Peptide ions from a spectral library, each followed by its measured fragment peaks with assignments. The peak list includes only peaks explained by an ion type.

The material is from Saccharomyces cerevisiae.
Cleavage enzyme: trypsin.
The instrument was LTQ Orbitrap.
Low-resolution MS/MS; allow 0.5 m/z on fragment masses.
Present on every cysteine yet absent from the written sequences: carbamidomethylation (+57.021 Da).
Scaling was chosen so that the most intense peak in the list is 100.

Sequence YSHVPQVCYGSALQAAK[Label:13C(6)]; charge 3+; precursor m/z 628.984
457.77 (15.8) "y9++"
486.43 (89.9) "b8++"
536.42 (25.1) "y5"
537.87 (38.2) "y10++"
567.99 (100.0) "b9++"
596.53 (43.4) "b10++"
607.40 (40.4) "y6"
675.51 (27.7) "b12++"
694.46 (28.3) "y7"
700.07 (77.1) "y13++"
712.33 (22.5) "b6"
751.49 (90.2) "y8"
752.44 (18.7) "y8 iso1"
811.41 (39.1) "b7"
914.57 (58.2) "y9"
915.51 (16.5) "y9 iso1"
1074.57 (19.9) "y10"
Certainty: near certain, 99%

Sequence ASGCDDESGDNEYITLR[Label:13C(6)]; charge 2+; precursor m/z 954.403
395.38 (66.3) "y3"
508.49 (32.5) "y4"
671.46 (57.1) "y5"
717.16 (19.0) "b7-H2O"
804.27 (21.7) "b8-H2O"
875.49 (24.1) "y15++"
914.67 (76.0) "y7"
915.49 (25.9) "y7 iso1"
994.48 (25.5) "b10"
995.56 (18.6) "b10 iso1"
1029.55 (21.6) "y8"
1086.72 (67.3) "y9"
1173.74 (100.0) "y10"
1219.37 (22.1) "b12-H2O"
1237.49 (21.1) "b12"
1302.86 (26.8) "y11"
1400.57 (20.8) "b13"
1417.69 (39.2) "y12"
1513.49 (57.8) "b14"
1532.70 (22.5) "y13"
Certainty: near certain, 99%

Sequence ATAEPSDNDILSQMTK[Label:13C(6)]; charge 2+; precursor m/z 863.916
355.20 (4.0) "b4-H2O"
373.11 (10.3) "b4"
678.04 (100.0) "y12++"
713.36 (11.6) "y6"
742.46 (9.6) "y13++"
777.98 (11.5) "y14++"
826.46 (5.0) "y7"
827.50 (2.7) "y7 iso1"
854.86 (9.7) "parent-H2O++"
941.46 (1.5) "y8"
996.49 (2.4) "b10-H2O"
1014.56 (6.6) "b10"
1055.61 (6.1) "y9"
1056.48 (2.1) "y9 iso1"
1170.61 (2.0) "y10"
1171.51 (1.9) "y10 iso1"
1257.64 (2.9) "y11"
1258.62 (2.3) "y11 iso1"
1354.61 (96.8) "y12"
1355.68 (32.8) "y12 iso1"
1483.53 (2.0) "y13"
Certainty: near certain, 99%

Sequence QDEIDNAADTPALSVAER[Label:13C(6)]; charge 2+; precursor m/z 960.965
468.29 (4.7) "b4-H2O"
583.40 (9.6) "b5-H2O"
680.52 (9.5) "y6"
751.47 (5.5) "y7"
758.41 (65.1) "a7"
769.43 (50.6) "b7-NH3"
770.38 (8.8) "b7-NH3 iso1"
840.33 (17.2) "b8-NH3"
848.53 (100.0) "y8"
849.61 (15.0) "y8 iso1"
949.62 (52.1) "y9"
950.64 (8.7) "y9 iso1"
952.20 (7.9) "parent-H2O++"
1046.65 (5.8) "y10-H2O"
1055.46 (7.5) "b10-H2O"
1056.42 (30.8) "b10-NH3"
1057.47 (7.2) "b10-NH3 iso1"
1064.73 (39.9) "y10"
1065.65 (10.4) "y10 iso1"
1073.49 (12.6) "b10"
1117.63 (5.1) "y11-H2O"
1135.70 (43.3) "y11"
1136.70 (10.3) "y11 iso1"
1206.69 (19.3) "y12"
1207.65 (4.5) "y12 iso1"
1320.77 (18.3) "y13"
1321.84 (6.3) "y13 iso1"
1435.78 (13.3) "y14"
1436.94 (4.7) "y14 iso1"
Certainty: near certain, 99%